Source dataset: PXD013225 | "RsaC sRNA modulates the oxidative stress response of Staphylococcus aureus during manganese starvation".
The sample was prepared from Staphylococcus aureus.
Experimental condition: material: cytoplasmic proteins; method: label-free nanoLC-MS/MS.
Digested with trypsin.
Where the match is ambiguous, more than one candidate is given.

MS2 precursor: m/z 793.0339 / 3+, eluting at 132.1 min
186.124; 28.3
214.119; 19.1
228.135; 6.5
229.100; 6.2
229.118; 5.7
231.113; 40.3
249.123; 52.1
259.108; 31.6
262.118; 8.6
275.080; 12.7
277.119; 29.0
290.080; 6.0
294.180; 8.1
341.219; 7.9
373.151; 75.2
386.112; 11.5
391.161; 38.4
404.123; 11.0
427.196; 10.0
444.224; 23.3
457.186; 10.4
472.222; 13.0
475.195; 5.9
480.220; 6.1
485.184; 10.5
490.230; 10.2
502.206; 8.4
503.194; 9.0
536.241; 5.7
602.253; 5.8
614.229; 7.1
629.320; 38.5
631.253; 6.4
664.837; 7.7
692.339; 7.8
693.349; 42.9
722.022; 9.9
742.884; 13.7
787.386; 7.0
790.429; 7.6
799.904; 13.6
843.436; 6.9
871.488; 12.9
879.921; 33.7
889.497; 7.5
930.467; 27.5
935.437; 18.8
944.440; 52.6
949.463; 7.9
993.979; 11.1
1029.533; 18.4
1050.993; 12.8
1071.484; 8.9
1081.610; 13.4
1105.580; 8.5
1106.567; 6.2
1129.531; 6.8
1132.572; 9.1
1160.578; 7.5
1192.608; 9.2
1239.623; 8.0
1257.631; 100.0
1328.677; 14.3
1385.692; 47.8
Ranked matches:
* EFNVEC[Carbamidomethyl]NVGAPMVSYRETFK | 0.99
Formula: C104H157N27O33S2
Intensity explained: 76%
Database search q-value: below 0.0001
Order not fixed by the main ion series: E1-F2, Y15-T18, F19-K20
Assigned peaks: {"1257.63": "y10", "373.15": "b3-H2O", "944.44": "y16++", "249.12": "a2", "1385.69": "y12", "693.35": "y12++", "629.32": "y10++", "391.16": "b3", "879.92": "y15++", "259.11": "b2-H2O", "277.12": "b2", "186.12": "internal NV-CO", "930.47": "y7", "214.12": "internal NV", "935.44": "y16-H2O++", "1029.53": "y8", "1328.68": "y11", "742.88": "y13++", "799.90": "y14++", "472.22": "b4-H2O", "1050.99": "y18++", "275.08": "internal C[Carbamidomethyl]N", "386.11": "internal EC[Carbamidomethyl]N-H2O", "993.98": "y17++", "404.12": "internal EC[Carbamidomethyl]N", "490.23": "b4", "503.19": "internal NVEC[Carbamidomethyl]", "262.12": "internal FN", "294.18": "y2", "1239.62": "y10-H2O", "664.84": "y11++", "1160.58": "y9", "843.44": "y6", "228.14": "internal VGA", "229.10": "internal PM", "290.08": "internal EC[Carbamidomethyl]", "229.12": "internal VE"}